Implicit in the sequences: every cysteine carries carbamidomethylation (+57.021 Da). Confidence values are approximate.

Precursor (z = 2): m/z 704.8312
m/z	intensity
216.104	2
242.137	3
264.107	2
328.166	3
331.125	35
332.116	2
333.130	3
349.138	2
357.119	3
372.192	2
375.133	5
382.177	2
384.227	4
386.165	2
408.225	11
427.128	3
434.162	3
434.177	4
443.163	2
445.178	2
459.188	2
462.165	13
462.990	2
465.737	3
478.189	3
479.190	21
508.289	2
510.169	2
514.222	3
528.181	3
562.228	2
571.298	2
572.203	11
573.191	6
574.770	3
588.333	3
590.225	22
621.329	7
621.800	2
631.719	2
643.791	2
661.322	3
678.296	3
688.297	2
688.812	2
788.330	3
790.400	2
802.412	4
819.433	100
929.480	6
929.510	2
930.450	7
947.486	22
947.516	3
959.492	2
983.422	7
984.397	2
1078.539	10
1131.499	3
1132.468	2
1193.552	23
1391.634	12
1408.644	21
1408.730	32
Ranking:
1. SQDMQPTNVFGGK	0.99
Mods: none; Mass error: +1.8 ppm; Share of listed intensity explained: 63%
Fragment assignments: 819.43 = y8, 331.13 = b3, 1193.55 = y11, 590.23 = b5, 947.49 = y9, 462.17 = b4, 408.23 = y4, 572.20 = b5-H2O, 1078.54 = y10, 983.42 = b9-H2O, 930.45 = y9-NH3, 621.33 = y6, 573.19 = b5-NH3, 929.48 = y9-H2O, 375.13 = internal QDM, 802.41 = y8-NH3, 1131.50 = b10-NH3, 788.33 = b7, 465.74 = y9-NH3^2+, 661.32 = y12^2+, 562.23 = a5, 984.40 = b9-NH3

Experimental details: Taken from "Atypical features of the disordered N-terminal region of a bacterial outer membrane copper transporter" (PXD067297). Source organism: Caulobacter vibrioides NA1000. Sample conditions: strain: NA1000; medium: PYE. Cleavage enzyme: trypsin. The mass spectrometer used for acquisition was timsTOF Pro.